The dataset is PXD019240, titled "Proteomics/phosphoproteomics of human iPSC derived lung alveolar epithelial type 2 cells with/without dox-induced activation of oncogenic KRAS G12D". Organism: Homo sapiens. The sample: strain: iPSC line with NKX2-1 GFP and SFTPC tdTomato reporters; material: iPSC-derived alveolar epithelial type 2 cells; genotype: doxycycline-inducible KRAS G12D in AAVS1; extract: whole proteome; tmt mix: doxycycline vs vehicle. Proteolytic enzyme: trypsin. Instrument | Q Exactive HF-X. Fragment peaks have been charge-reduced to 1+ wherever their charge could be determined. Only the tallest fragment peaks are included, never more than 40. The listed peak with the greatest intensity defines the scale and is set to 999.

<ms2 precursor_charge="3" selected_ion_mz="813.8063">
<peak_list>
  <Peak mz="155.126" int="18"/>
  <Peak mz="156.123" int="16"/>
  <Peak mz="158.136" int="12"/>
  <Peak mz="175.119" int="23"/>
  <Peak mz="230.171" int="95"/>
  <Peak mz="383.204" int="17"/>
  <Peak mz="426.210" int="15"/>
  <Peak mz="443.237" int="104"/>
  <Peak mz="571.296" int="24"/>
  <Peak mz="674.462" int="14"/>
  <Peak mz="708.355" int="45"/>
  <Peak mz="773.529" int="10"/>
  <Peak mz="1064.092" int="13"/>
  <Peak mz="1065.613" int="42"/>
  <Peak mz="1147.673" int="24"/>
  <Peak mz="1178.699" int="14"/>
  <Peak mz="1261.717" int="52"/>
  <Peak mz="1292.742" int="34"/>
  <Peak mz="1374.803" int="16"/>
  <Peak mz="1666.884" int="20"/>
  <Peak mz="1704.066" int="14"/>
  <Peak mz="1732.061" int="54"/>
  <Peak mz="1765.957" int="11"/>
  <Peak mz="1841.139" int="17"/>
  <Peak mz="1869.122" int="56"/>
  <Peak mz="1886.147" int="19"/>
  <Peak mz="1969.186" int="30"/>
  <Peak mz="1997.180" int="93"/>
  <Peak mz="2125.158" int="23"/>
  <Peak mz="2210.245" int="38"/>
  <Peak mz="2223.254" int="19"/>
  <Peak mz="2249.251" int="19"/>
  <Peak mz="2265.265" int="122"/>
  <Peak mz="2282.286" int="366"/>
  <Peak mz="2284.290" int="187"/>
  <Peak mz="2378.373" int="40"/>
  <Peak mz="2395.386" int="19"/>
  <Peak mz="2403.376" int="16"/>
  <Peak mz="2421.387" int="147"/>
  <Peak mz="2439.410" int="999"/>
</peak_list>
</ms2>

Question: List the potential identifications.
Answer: [+229.1629]-SK[+229.1629]VGSTENIK[+229.1629]HQPGGGR (confidence 0.99)

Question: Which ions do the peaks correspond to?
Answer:
175.12: y1
230.17: whole tag
426.21: y5-17
443.24: y5
571.30: y6
674.46: b2
708.36: y7
773.53: b3
1065.61: y8
1147.67: b7
1178.70: y9
1261.72: b8
1292.74: y10
1374.80: b9
1666.88: y14
1704.07: a10
1732.06: b10
1765.96: y15
1869.12: b11
1969.19: a12
1997.18: b12
2439.41: parent

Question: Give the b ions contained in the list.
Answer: b2, b3, b7, b8, b9, b10, b11 and b12.

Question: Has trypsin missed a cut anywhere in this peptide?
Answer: Count: 2. Location: after K2 and K10.

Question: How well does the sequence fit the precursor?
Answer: Referenced to the computed m/z of 813.8060, the error is +0.3 ppm.